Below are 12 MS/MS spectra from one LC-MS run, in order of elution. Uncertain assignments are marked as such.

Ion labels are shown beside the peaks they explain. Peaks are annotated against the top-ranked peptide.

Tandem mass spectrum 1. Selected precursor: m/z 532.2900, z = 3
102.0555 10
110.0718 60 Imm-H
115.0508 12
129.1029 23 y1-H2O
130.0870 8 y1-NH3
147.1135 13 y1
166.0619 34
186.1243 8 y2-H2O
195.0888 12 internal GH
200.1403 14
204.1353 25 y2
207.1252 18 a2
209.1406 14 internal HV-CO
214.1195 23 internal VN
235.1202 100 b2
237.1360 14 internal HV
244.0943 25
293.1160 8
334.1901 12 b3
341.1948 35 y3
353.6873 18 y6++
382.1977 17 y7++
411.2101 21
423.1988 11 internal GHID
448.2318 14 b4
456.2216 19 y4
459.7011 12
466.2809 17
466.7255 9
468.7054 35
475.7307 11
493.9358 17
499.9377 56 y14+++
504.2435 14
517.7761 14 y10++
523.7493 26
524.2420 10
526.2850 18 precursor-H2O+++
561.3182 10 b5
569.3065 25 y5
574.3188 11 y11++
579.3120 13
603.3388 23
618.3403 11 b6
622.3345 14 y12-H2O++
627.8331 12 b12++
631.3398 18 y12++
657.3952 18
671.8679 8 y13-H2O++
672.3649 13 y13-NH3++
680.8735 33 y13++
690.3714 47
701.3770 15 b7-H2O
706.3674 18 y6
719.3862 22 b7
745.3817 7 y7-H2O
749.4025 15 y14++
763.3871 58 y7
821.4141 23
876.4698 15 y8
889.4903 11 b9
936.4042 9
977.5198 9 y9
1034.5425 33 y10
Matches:
1. PHVNIGTIGHIDHGK [almost certain]
Formula: C70H111N23O20
Calculated mass: 1593.8376 Da
Explained intensity: 69%
Precursor neutral mass: 1593.848 Da

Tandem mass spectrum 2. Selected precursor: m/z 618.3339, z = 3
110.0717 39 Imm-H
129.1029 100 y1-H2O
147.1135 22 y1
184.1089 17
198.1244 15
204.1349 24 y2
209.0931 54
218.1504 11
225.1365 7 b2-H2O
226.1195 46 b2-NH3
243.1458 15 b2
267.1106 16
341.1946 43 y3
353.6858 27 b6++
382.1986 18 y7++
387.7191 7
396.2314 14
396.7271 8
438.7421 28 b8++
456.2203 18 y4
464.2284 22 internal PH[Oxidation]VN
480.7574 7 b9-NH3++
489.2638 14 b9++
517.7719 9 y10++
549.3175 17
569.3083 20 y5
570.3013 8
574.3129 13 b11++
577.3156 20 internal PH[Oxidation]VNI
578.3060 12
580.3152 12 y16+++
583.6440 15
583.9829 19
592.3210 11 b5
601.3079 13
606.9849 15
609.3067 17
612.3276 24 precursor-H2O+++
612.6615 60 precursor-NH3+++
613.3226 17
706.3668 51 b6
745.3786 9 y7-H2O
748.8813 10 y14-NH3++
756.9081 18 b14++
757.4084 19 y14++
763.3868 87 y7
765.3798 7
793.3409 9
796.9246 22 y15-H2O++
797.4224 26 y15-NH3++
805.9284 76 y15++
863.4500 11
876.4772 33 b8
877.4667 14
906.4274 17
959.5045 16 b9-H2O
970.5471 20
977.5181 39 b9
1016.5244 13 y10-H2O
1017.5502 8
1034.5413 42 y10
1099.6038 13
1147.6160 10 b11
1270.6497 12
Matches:
1. NKPH[Oxidation]VNIGTIGHIDHGK [more likely than not]
2. NKP[Oxidation]HVNIGTIGHIDHGK [less likely]
The fragments leave the site open.
Precursor neutral mass: 1851.980 Da

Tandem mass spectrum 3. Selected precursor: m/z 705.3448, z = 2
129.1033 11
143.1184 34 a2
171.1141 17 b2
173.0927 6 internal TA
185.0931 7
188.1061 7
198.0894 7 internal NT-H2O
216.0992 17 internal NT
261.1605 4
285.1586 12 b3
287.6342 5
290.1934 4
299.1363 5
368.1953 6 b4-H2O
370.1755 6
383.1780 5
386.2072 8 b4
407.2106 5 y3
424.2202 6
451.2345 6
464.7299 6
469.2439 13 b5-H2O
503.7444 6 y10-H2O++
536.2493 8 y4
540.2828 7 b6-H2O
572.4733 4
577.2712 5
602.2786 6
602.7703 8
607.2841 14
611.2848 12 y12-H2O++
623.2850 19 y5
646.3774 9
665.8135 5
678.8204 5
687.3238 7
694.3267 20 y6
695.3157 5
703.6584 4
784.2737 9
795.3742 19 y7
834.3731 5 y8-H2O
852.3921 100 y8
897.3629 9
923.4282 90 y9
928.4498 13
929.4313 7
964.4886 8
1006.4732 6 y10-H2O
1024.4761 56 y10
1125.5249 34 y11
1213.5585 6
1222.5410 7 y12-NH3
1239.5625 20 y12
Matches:
1. AVNTTAGTASEMTR [almost certain]
Formula: C55H96N18O23S
Calculated mass: 1408.6616 Da
Explained intensity: 73%
Precursor neutral mass: 1408.675 Da

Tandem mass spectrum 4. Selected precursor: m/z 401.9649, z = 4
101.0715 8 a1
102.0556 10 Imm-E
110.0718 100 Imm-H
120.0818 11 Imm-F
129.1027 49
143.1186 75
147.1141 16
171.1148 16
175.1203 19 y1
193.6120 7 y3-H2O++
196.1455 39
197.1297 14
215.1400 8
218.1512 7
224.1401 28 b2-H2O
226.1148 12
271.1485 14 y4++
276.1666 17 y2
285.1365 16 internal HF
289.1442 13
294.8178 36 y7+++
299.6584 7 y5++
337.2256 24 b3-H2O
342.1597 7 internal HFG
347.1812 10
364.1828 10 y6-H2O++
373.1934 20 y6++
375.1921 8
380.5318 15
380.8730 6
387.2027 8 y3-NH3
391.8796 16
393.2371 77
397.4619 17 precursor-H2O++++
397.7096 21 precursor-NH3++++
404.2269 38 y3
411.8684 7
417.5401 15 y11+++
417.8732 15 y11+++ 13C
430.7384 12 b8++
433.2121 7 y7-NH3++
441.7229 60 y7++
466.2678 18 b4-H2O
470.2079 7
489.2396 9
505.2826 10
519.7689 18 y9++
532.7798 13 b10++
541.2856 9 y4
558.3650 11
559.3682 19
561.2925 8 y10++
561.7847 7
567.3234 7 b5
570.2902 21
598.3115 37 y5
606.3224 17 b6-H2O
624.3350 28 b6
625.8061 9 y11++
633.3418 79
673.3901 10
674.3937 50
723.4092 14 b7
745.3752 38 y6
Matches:
1. QLLET[Dehydrated]GVHFGHQTR [about even]
2. QLLE[Dehydrated]TGVHFGHQTR [less likely]
The fragments leave the site open.
Precursor neutral mass: 1603.830 Da

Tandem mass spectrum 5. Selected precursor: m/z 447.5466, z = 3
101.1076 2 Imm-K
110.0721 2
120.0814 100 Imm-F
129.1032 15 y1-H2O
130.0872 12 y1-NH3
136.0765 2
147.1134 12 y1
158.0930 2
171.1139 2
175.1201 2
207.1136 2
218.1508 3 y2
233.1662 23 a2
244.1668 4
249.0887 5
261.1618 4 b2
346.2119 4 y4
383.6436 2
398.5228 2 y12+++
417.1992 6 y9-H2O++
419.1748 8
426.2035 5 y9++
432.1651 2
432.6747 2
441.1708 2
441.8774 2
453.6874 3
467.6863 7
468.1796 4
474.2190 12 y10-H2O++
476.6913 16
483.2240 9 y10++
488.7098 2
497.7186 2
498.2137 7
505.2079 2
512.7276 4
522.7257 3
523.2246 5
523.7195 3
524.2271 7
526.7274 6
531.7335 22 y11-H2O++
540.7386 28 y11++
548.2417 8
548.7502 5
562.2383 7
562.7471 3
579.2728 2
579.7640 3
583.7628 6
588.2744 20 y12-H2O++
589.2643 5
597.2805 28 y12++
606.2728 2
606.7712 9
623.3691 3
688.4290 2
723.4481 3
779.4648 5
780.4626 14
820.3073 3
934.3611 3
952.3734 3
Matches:
1. FLDNPALADGAAK, carrying a calcium ion in place of two protons (+37.947 Da) at an undetermined site [highly likely]
Precursor neutral mass: 1339.618 Da

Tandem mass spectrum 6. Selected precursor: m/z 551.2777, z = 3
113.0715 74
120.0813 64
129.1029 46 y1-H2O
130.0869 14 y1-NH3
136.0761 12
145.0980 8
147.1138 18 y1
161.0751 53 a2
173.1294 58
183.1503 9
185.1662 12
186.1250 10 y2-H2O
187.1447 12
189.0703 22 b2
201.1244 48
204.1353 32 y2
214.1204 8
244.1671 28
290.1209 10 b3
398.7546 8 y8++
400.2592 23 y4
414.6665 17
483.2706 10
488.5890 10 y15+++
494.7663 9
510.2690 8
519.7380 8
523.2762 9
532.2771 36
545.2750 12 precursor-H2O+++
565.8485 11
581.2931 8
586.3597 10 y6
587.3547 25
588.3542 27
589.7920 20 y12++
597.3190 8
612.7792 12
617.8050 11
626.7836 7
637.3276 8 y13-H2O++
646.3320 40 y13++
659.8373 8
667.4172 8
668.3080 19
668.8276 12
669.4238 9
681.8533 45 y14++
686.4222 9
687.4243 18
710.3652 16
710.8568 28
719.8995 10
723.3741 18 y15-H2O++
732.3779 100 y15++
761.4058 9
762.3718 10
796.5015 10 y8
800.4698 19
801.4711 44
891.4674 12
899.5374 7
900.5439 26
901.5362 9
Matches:
1. GMTAIDTGAPISVPVGK and a calcium ion in place of two protons (+37.947 Da), position not fixed by the fragments [highly likely]
Precursor neutral mass: 1650.811 Da

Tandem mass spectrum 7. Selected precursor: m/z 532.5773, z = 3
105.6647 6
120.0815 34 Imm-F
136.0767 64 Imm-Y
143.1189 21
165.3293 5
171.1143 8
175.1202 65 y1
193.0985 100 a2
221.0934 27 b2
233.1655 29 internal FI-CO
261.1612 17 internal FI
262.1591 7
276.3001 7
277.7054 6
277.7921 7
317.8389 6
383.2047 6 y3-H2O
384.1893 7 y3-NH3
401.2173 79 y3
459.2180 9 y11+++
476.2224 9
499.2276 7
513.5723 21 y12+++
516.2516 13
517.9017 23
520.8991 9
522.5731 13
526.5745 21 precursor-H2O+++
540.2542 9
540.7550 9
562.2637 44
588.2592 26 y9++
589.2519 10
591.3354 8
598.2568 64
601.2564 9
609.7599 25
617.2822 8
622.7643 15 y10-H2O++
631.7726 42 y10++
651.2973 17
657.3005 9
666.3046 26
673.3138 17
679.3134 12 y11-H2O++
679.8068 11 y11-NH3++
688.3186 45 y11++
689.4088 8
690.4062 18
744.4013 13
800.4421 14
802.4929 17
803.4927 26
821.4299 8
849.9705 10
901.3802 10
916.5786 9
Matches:
1. GYLSPYFITDPER + a calcium ion in place of two protons (+37.947 Da) (site open) [about even]
Precursor neutral mass: 1594.710 Da

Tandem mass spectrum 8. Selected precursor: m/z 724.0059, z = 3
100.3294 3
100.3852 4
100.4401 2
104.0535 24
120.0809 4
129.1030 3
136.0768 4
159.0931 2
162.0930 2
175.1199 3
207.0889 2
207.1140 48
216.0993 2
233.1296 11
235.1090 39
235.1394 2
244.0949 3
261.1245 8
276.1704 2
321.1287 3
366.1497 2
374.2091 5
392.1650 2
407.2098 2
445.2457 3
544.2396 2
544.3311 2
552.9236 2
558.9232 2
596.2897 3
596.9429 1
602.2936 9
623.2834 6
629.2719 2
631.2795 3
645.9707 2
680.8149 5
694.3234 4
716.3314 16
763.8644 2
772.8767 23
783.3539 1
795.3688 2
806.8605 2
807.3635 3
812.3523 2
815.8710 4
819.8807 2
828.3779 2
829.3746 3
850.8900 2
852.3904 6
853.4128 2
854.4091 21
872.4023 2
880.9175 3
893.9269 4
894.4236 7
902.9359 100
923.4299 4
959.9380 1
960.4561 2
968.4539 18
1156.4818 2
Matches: unassigned
Precursor neutral mass: 2168.996 Da

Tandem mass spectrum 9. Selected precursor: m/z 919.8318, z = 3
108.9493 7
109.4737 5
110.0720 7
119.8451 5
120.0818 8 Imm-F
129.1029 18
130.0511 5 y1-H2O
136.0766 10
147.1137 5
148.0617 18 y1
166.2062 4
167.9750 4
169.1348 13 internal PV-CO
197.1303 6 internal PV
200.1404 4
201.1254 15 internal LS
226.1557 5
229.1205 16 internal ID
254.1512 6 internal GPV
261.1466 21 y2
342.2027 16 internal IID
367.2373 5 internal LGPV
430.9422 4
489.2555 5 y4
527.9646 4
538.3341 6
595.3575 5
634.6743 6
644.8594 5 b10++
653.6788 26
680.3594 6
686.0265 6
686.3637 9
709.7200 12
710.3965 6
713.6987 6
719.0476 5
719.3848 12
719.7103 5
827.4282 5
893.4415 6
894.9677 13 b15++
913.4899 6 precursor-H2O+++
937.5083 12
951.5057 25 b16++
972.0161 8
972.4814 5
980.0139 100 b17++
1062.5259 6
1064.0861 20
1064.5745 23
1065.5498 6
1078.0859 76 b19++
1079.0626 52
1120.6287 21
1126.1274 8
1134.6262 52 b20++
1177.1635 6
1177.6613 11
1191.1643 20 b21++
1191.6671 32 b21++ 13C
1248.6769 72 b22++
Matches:
1. EIKREEFLSRPMGTNLGPVIIDLE selected as M+1 [highly likely]
Formula: C122H202N32O38S
Calculated mass: 2755.4579 Da
Explained intensity: 58%
Precursor neutral mass: 2756.474 Da (M+1 peak)

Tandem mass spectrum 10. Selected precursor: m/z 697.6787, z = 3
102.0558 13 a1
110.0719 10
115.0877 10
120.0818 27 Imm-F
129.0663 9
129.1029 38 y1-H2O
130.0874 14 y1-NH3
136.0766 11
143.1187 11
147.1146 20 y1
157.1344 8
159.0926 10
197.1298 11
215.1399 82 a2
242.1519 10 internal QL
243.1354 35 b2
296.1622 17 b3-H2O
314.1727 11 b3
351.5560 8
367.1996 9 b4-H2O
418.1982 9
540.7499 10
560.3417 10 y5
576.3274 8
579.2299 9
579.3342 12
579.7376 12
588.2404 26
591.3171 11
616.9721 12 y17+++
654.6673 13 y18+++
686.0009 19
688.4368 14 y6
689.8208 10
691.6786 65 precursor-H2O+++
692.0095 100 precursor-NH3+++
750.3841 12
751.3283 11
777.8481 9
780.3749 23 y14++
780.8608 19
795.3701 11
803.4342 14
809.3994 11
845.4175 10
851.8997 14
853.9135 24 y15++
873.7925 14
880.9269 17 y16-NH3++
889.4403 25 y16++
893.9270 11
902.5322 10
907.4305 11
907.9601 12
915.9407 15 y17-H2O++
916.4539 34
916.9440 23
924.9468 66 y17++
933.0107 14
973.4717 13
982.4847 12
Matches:
1. ELAAFAQFGSDLDKATQLK, carrying a calcium ion in place of two protons (+37.947 Da) at an undetermined site [about even]
Precursor neutral mass: 2090.014 Da

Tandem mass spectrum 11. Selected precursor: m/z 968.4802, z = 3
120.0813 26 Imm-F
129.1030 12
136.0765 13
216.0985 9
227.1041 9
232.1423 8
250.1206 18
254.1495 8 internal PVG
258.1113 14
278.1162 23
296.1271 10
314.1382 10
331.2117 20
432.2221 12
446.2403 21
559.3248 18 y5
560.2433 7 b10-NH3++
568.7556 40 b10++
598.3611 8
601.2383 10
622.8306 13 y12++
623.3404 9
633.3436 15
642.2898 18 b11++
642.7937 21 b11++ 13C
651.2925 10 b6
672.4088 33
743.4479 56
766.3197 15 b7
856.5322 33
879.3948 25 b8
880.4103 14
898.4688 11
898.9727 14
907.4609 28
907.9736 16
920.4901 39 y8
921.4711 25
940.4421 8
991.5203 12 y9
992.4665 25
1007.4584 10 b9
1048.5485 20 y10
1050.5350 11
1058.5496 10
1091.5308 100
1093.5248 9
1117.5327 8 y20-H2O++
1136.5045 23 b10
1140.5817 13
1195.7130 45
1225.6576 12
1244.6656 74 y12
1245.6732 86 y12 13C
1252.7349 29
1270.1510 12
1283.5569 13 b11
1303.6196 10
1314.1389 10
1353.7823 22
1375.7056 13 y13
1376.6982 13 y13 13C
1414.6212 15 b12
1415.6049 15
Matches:
1. HADNNVDIQEFMIMPVGAP[Oxidation]TFAEALR selected as M+1 [more likely than not]
Precursor neutral mass: 2902.419 Da (M+1 peak)

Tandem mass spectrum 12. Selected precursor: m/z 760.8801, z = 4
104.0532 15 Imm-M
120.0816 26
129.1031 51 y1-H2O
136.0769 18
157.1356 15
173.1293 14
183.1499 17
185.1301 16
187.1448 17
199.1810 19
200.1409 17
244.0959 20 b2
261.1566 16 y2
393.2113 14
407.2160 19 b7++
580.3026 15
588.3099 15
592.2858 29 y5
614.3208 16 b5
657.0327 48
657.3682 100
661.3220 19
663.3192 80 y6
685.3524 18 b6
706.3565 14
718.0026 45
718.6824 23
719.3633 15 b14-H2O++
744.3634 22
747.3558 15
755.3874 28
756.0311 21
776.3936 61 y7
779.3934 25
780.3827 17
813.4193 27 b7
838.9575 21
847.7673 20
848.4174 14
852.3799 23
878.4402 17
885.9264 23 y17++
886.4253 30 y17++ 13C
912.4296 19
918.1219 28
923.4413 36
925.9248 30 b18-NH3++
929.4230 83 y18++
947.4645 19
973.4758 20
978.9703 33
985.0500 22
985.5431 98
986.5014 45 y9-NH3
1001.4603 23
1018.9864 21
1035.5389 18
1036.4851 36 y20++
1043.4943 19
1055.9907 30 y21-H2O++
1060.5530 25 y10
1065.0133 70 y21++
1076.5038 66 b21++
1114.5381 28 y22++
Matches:
1. DQKEIAQVGTISANSDATIGNIIAEAMNK + a potassium ion in place of a proton (+37.956 Da) (site open) [about even]
Precursor neutral mass: 3039.491 Da

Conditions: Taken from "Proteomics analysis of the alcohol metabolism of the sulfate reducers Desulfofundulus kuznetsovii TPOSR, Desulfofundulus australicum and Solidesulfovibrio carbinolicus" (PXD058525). Experimental condition: material: cells; genotype: wild type; treatment: electron donor: methanol; dose: 20 mM; medium: sulfate basal medium with cobalt and vitamin B12; time: mid-exponential phase. Proteins were digested with trypsin. Instrument and fragmentation method: Orbitrap Exploris 480, HCD.